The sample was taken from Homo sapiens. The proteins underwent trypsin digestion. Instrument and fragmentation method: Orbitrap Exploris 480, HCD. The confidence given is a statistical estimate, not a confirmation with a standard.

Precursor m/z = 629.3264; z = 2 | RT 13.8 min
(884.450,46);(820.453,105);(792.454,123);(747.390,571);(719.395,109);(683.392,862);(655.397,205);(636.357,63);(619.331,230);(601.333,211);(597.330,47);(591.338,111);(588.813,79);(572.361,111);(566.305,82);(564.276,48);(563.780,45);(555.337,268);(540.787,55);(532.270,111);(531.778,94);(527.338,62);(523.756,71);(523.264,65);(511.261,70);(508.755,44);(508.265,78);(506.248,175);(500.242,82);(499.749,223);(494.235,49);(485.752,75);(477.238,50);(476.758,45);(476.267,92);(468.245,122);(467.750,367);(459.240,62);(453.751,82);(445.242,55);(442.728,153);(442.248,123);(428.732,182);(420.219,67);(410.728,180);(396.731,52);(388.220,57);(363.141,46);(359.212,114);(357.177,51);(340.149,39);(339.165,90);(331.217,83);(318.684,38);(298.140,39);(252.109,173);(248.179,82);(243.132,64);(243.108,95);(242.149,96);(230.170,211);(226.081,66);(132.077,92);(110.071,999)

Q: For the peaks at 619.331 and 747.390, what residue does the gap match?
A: The spacing of 128.059 matches glutamine (Q), whose residue mass is 128.059.

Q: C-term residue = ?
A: It is leucine or isoleucine (L/I).

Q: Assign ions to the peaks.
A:
y4 511.261
b1 359.212
b2 506.248
b3 619.331
b4 747.390
b5 884.450
b5++ 442.728
b6++ 499.749
b7++ 563.780
y2-H2O 242.149
y2-NH3 243.132
y3-NH3 357.177
y4-NH3 494.235
b2-CH4SO 442.248
b3-CH4SO 555.337
b4-CH4SO 683.392
b5-CH4SO 820.453
a1 331.217
a3 591.338
a4 719.395
p-CH4SO++ 597.330
immonium H 110.071
intact tag 230.170

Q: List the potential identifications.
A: (+229.16)-EM(+15.99)LQHNQL
Chance of being right: 99%

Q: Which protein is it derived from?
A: Retinol-binding protein 3 (RBP3, P10745), residues 1228 to 1235.

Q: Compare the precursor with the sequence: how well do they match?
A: From the calculated m/z, 629.3266, an error of -0.3 ppm follows.

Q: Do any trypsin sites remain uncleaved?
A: Zero.

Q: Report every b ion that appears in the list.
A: b1, b2, b3, b4, b5, b6 and b7.